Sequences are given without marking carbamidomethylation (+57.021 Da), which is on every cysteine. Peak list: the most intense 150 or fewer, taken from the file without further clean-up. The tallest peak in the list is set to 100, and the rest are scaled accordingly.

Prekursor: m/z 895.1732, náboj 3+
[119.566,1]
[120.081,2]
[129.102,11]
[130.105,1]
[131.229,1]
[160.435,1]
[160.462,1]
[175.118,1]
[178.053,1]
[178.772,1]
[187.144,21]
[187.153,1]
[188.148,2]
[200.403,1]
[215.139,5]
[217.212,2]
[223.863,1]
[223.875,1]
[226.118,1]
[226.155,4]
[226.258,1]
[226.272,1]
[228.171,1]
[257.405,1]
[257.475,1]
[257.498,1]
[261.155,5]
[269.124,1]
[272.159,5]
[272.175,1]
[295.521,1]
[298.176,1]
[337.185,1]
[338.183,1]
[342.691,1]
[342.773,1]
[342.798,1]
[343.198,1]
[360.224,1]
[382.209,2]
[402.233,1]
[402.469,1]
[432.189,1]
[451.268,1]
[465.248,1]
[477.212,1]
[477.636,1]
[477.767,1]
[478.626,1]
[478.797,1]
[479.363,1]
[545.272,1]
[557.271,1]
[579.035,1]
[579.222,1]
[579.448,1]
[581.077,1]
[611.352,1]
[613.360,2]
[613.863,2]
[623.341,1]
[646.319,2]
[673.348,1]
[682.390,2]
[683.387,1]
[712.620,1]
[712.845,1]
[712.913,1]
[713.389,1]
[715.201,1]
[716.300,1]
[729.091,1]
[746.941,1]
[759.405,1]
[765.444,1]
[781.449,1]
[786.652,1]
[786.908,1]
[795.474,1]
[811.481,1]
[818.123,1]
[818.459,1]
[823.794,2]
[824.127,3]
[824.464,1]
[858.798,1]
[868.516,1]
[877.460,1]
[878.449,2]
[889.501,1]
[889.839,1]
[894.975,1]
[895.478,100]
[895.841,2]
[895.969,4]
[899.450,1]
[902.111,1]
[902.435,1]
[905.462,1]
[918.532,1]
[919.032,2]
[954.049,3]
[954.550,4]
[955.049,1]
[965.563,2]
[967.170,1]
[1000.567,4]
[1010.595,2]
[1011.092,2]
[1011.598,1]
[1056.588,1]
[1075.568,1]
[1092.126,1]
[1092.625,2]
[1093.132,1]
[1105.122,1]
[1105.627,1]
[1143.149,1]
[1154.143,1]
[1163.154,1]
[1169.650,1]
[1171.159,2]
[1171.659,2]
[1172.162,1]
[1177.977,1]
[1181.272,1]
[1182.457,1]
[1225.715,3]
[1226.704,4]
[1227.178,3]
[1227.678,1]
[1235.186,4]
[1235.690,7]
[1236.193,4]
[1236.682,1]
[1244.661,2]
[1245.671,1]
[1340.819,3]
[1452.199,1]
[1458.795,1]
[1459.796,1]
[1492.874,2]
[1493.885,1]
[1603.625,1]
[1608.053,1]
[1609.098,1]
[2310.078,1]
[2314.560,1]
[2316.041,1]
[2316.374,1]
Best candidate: TIGAGTYLATNKPAVPKPTVLETVK(gg)
Reliability: very high, 99%
Modified residues: a diglycine remnant of ubiquitin on K25
Theoretical neutral mass: 2682.4956 Da
Mass error: +0.8 ppm
Explained intensity: 34%
Bonds covered: 12 of 24
Protein: Uncharacterized protein (A0A0F7SNV9)
Species: Phaffia rhodozyma
Peptide ends: one end was not made by the enzyme
Stretches of unproven order: T1-I2, G5-T6, T10-K12, P13-V15, P16-K17, P18-T23
Annotation:
- 187.144: a2
- 188.148: a2 iso1
- 215.139: b2
- 261.155: y1
- 272.159: b3
- 298.176: PTV internal
- 343.198: b4
- 360.224: y2
- 382.209: b5-H2O
- 613.360: y10 2+
- 613.863: y10 2+ iso1
- 646.319: b7-H2O
- 746.941: y13 2+
- 759.405: b8-H2O
- 823.794: y23 3+
- 824.127: y23 3+ iso1
- 824.464: y23 3+ iso2
- 889.501: precursor-NH3 3+
- 889.839: precursor-NH3 3+ iso1
- 918.532: y16 2+
- 919.032: y16 2+ iso1
- 954.049: y17 2+
- 954.550: y17 2+ iso1
- 955.049: y17 2+ iso2
- 1000.567: y8
- 1010.595: y18 2+
- 1011.092: y18 2+ iso1
- 1011.598: y18 2+ iso2
- 1092.126: y19 2+
- 1092.625: y19 2+ iso1
- 1093.132: y19 2+ iso2
- 1154.143: b23-NH3 2+
- 1171.159: y21 2+
- 1171.659: y21 2+ iso1
- 1172.162: y21 2+ iso2
- 1225.715: y10
- 1235.186: y23 2+
- 1235.690: y23 2+ iso1
- 1236.193: y23 2+ iso2
- 1458.795: b15
- 1459.796: b15 iso1
- 1492.874: y13
- 1493.885: y13 iso1

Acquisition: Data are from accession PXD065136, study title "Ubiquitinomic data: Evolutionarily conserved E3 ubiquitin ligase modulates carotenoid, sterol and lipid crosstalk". The sample was sourced from Phaffia rhodozyma. The sample: strain: CBS 6938; genotype: wild type; material: cells; time: 12 h culture; extract: K-ε-GG ubiquitin remnant peptide enrichment. The protease here was trypsin. The instrument in this experiment was Q Exactive HF-X; ions were fragmented by HCD.